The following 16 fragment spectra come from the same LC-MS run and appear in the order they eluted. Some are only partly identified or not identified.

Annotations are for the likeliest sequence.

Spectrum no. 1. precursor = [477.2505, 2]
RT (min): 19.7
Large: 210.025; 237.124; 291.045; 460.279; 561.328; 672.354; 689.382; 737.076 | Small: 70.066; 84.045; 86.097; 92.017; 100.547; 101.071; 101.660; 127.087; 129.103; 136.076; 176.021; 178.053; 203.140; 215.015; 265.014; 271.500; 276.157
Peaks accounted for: 276.157 -> y2 +EK, 460.279 -> y4 +AI, 561.328 -> y5 +T, 689.382 -> y6 +Q, 129.103 -> y1-H2O, 672.354 -> y6-NH3, 237.124 -> a2, 84.045 -> immonium E-H2O, 86.097 -> immonium L/I, 101.071 -> immonium Q, 136.076 -> immonium Y
Proposed sequence: TYQTAIEK
Posterior probability: 85%
Other possibilities: something unlisted [15%]
Order taken from the database: T1-Y2, A5-I6, E7-K8

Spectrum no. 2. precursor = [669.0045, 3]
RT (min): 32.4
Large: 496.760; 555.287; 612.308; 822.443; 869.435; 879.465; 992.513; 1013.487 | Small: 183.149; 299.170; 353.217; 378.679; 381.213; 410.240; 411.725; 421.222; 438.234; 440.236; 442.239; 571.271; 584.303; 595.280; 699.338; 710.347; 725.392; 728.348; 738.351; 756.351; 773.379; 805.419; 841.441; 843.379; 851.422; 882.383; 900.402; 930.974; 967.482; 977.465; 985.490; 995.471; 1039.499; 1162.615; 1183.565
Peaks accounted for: no assignments
Proposed sequence: no reliable match

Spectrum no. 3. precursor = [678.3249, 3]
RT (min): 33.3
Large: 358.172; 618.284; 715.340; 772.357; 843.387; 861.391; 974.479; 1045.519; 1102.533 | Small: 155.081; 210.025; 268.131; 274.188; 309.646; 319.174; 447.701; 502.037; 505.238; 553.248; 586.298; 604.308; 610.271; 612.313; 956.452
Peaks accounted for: 604.308 -> y5, 586.298 -> y10++
Proposed sequence: STWNASQSDELPLNSDLR
Posterior probability: 50%
Other possibilities: something unlisted [50%]

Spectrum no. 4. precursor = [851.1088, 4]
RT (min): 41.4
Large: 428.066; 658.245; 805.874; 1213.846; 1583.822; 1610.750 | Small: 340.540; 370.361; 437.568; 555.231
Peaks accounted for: 1610.750 -> y13, 805.874 -> y13++, 658.245 -> b5
Proposed sequence: TC[+57.0215]HC[+57.0215]VPPGTSGNYEAC[+57.0215]PC[+57.0215]YFNLTTHNSTR
Posterior probability: 60%
Other possibilities: something unlisted [40%]

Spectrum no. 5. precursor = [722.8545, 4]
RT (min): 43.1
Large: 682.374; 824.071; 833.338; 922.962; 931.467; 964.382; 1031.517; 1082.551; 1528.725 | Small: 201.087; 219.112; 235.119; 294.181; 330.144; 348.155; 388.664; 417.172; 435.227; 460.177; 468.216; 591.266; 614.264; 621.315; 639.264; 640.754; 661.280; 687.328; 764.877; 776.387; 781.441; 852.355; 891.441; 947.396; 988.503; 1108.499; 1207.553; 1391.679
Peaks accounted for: 294.181 -> y2 +FK, 682.374 -> y6, 781.441 -> y7 +V, 1391.679 -> y13, 764.877 -> y14++ +H, 931.467 -> y17++ +PHV, 621.315 -> y17+++, 1031.517 -> y19++ +SL, 824.071 -> y23+++, 201.087 -> b2 +AE, 348.155 -> b3 +F, 922.962 -> y17-NH3++, 330.144 -> b3-H2O, 219.112 -> internal-FA, 235.119 -> internal-PH, 417.172 -> internal-SNTN
Proposed sequence: AEFAGSYTSLPHVHGSNTNHVTSVTFK
Posterior probability: 90%
Order taken from the database: A1-E2, G5-T8, S9-L10, P11-V13, G15-H20, T22-T25, F26-K27

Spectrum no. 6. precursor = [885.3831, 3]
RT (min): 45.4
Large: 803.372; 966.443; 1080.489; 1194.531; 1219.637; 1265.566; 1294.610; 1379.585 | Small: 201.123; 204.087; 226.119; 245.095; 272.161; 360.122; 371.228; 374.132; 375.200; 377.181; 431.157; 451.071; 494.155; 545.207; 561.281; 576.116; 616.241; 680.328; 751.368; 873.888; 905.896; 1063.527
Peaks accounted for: 375.200 -> y3 +AER, 561.281 -> y4 +W, 803.372 -> y6 +NQ, 966.443 -> y7 +Y, 1080.489 -> y8 +N, 1194.531 -> y9 +N, 1265.566 -> y10 +A, 245.095 -> internal-PM[+15.9949], 360.122 -> internal-PM[+15.9949]D, 431.157 -> internal-PM[+15.9949]DA, 545.207 -> internal-PM[+15.9949]DAN, 616.241 -> internal-PM[+15.9949]DANA
Proposed sequence: VGGSGDWSVPM[+15.9949]DANANNYNQWAER
Posterior probability: 90%
Order taken from the database: V1-N14, N19-Q20, A22-R24

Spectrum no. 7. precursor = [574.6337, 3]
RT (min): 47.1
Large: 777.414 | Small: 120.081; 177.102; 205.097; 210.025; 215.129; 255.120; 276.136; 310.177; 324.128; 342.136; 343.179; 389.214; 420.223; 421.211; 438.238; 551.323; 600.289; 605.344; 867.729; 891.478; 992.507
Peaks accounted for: 310.177 -> y2 +YK, 438.238 -> y3 +Q, 551.323 -> y4 +I, 777.414 -> y6 +PE, 992.507 -> y8 +TN, 205.097 -> b2 +GF, 276.136 -> b3 +A, 389.214 -> b4 +I, 420.223 -> y3-H2O, 421.211 -> y3-NH3, 600.289 -> b7-NH3, 177.102 -> a2, 120.081 -> immonium F
Proposed sequence: GFAIGNGLTNPEIQYK
Posterior probability: 99%
Order taken from the database: G1-F2, G5-L8, T9-N10, P11-E12, Y15-K16

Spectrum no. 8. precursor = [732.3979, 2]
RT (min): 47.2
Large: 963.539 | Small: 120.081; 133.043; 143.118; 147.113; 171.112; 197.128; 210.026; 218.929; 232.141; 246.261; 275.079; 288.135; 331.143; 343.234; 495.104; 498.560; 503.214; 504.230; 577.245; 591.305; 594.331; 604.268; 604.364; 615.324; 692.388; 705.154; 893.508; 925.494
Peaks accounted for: 147.113 -> y1 +K, 343.234 -> y3 +PV, 692.388 -> y6 +VSY, 963.539 -> y9 +ATV, 171.112 -> b2 +GL, 331.143 -> b3 +C[+57.0215], 143.118 -> a2, 197.128 -> internal-PV, 133.043 -> immonium C(cam)
Proposed sequence: GLC[+57.0215]GIATVVSYPVK
Posterior probability: 90%
Order taken from the database: G1-L2, G4-I5, A6-V8, V9-Y11, P12-V13

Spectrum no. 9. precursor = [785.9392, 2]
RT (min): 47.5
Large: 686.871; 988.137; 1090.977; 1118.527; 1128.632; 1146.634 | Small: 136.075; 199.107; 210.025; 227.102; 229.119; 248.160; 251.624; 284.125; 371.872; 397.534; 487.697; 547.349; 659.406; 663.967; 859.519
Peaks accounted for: 248.160 -> y2 +TK, 659.406 -> y6, 859.519 -> y8 +SL, 1146.634 -> y11 +GET, 686.871 -> y13++ +PE, 1128.632 -> y11-H2O, 199.107 -> internal-PE-CO, 227.102 -> internal-PE, 284.125 -> internal-PEG
Proposed sequence: VVPEGETSLLQAVTK
Posterior probability: 90%
Order taken from the database: P3-E4, G5-T7, S8-L9, L10-V13, T14-K15

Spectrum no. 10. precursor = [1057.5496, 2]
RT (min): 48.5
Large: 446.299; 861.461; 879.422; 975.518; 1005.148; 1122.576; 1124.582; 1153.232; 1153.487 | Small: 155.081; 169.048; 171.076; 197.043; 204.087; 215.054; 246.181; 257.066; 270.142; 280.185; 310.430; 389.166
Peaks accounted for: 246.181 -> y2 +VK, 446.299 -> y4 +SI, 861.461 -> y9, 975.518 -> y10 +N, 1122.576 -> y11 +F, 879.422 -> b8, 389.166 -> internal-SVDS
Proposed sequence: GLLHSDQQLFNGGSVDSIVK
Posterior probability: 90%
Order taken from the database: G1-Q8, G12-D16, S17-I18, V19-K20

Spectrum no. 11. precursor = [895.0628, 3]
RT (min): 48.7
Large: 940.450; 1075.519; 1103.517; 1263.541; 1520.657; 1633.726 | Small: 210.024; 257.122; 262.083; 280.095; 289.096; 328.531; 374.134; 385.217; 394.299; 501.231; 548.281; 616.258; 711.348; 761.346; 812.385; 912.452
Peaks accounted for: 280.095 -> y2 +TC[+57.0215], 385.217 -> b3 +RVE, 548.281 -> b4 +Y, 711.348 -> b5 +Y, 812.385 -> b6 +T, 940.450 -> b7 +Q, 1103.517 -> b8 +Y, 1263.541 -> b9 +C[+57.0215], 262.083 -> y2-H2O, 912.452 -> a7, 1075.519 -> a8, 257.122 -> internal-QQ, 289.096 -> internal-C[+57.0215]Q
Proposed sequence: RVEYYTQYC[+57.0215]QQLGVDTGDNLTC[+57.0215]
Posterior probability: 90%
Order taken from the database: R1-E3, Q10-L20, T21-C22

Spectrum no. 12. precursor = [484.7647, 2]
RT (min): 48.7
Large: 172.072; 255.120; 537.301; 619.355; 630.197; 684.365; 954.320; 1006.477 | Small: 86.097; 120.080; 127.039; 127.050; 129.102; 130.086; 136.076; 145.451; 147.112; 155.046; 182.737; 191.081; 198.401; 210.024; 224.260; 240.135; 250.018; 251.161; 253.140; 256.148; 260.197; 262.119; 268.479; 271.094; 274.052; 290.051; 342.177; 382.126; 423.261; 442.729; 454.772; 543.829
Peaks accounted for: 147.112 -> y1 +K, 260.197 -> y2 +L, 423.261 -> y3 +Y, 537.301 -> y4 +N, 684.365 -> y5 +F, 172.072 -> b2 +GN, 129.102 -> y1-H2O, 130.086 -> y1-NH3, 155.046 -> b2-NH3, 86.097 -> immonium L/I, 120.080 -> immonium F, 136.076 -> immonium Y
Proposed sequence: GNLFNYLK
Posterior probability: 95%
Order taken from the database: G1-N2

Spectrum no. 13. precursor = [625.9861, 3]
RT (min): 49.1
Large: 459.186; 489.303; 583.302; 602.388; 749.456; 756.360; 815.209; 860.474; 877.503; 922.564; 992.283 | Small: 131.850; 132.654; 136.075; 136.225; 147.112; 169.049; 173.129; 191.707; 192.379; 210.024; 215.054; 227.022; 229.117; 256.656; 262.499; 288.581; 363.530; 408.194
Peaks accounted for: 147.112 -> y1 +K, 489.303 -> y4 +TQL, 602.388 -> y5 +L, 749.456 -> y6 +F, 877.503 -> y7 +Q, 459.186 -> b5, 756.360 -> b8 +PSI, 860.474 -> y7-NH3, 229.117 -> internal-ID
Proposed sequence: TGNADPSIDQQFLTQLK
Posterior probability: 90%
Order taken from the database: T1-D5, P6-I8, D9-Q10, T14-L16

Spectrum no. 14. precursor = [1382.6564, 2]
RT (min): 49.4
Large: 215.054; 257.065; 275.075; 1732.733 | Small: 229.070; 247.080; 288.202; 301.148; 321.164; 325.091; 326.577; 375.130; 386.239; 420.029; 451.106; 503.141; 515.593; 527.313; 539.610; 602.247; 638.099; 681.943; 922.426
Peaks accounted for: 288.202 -> y2 +IR, 922.426 -> y8, 1732.733 -> y16, 301.148 -> b3 +VSN, 527.313 -> b5 +LI
Proposed sequence: VSNLIYVDQPTGTGFSYTSDESDIR
Posterior probability: 60%
Other possibilities: something unlisted [40%]

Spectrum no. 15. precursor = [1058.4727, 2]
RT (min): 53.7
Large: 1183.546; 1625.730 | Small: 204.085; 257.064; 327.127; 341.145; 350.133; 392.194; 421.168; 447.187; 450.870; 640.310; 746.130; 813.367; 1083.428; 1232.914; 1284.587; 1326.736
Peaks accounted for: 392.194 -> y4, 640.310 -> y6 +FT, 1183.546 -> y11, 1284.587 -> y12 +T, 421.168 -> b4, 341.145 -> internal-PAGD, 350.133 -> internal-SFD, 447.187 -> internal-LSMD
Proposed sequence: ASFDAPAGDTPLSMDFTGMGK
Posterior probability: 90%
Order taken from the database: A1-D4, A5-D9, P11-D15, F16-T17, G18-K21

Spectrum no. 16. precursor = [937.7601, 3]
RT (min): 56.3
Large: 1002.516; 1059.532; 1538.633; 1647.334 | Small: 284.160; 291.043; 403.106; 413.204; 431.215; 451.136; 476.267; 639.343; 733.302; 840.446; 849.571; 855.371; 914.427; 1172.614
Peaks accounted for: 476.267 -> y4, 639.343 -> y5 +Y, 1002.516 -> y8 +YSL, 1059.532 -> y9 +G, 1172.614 -> y10 +L, 431.215 -> b4, 284.160 -> b3-H2O, 413.204 -> b4-H2O
Proposed sequence: STIEPC[+57.0215]SNSDTC[+57.0215]SSLLGYSLYTDLK
Posterior probability: 90%
Order taken from the database: S1-E4, P5-L15, Y18-L20, T22-K25

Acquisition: Digestion of the proteins employed trypsin. Recorded on Q Exactive.